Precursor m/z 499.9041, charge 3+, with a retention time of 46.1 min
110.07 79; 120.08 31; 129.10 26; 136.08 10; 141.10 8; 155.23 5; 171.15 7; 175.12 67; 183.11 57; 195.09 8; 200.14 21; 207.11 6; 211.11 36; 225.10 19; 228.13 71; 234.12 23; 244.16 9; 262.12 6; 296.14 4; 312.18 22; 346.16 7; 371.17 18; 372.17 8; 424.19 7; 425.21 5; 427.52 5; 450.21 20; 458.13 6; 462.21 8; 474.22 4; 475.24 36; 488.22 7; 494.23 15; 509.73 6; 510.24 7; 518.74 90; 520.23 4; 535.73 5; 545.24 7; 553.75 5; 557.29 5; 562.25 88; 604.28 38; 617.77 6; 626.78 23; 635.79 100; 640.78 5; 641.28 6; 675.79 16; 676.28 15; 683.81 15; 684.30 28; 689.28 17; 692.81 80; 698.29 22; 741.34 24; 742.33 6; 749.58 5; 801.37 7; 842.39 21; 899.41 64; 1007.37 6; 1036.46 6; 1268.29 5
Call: LNFSHGTHEYHR
Certainty: 99%
PTMs: none
Elemental formula: C66H92N22O19
Calculated mass: 1496.6909 Da
Organism: Nematostella vectensis
Precursor neutral mass: 1496.690 Da
Stretches of unproven order: none
Matched peaks: 110.07 -> H immonium; 120.08 -> F immonium; 136.08 -> Y immonium; 175.12 -> y_1; 195.09 -> HG internal; 200.14 -> a_2; 211.11 -> b_2-NH3; 225.10 -> SH internal; 228.13 -> b_2; 234.12 -> NF-CO internal; 262.12 -> NF internal; 312.18 -> y_2; 371.17 -> y_5^2; 372.17 -> FSH internal; 424.19 -> y_10^3; 450.21 -> y_7^2; 462.21 -> y_11^3; 475.24 -> y_3; 494.23 -> parent-NH3^3; 509.73 -> y_8-H2O^2; 510.24 -> y_8-H2O^2 iso1; 518.74 -> y_8^2; 562.25 -> y_9^2; 604.28 -> y_4; 626.78 -> y_10-H2O^2; 635.79 -> y_10^2; 683.81 -> y_11-H2O^2; 684.30 -> y_11-NH3^2; 692.81 -> y_11^2; 741.34 -> y_5; 842.39 -> y_6; 899.41 -> y_7; 1036.46 -> y_8

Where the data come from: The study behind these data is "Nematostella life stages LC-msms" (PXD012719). The sample analysed here came from Nematostella vectensis. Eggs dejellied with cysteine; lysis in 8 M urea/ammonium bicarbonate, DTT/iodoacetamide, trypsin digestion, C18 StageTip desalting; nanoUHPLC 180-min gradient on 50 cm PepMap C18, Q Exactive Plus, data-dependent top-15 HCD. The protein sample was treated with trypsin for digestion. Fragmentation used: HCD.